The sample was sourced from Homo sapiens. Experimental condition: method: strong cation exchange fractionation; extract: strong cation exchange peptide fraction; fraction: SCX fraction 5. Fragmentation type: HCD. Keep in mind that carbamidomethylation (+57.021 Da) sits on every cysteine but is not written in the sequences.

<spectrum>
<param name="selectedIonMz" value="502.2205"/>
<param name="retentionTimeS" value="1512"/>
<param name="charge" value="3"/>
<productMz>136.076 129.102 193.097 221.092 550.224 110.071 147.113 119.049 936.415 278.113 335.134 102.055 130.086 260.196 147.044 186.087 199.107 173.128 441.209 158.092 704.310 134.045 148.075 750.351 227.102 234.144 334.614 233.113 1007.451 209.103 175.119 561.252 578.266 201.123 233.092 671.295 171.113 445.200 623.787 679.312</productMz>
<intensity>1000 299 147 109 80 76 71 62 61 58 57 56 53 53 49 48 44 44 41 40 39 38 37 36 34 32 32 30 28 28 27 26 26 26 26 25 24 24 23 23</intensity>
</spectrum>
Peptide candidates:
1) YGYNAGEATHHAVD, probability 0.99
Mods: none
Elemental formula: C65H89N19O23
Mass error: +1.2 ppm
Source protein: Spartin (SPART, Q8N0X7)
Order not shown by the fragments: G6-E7, H11-A12
Peak assignments:
ion	m/z
imm Y	136.076
a2	193.097
b2	221.092
imm H	110.071
y9	936.415
internal YN	278.113
internal GYN	335.134
imm E	102.055
internal NA	186.087
y4	441.209
internal NA-CO	158.092
y1	134.045
y7	750.351
y2	233.113
y10	1007.451
internal HA	209.103
y11^2+	561.252
y5	578.266
y13^2+	671.295
internal AV	171.113
y6	679.312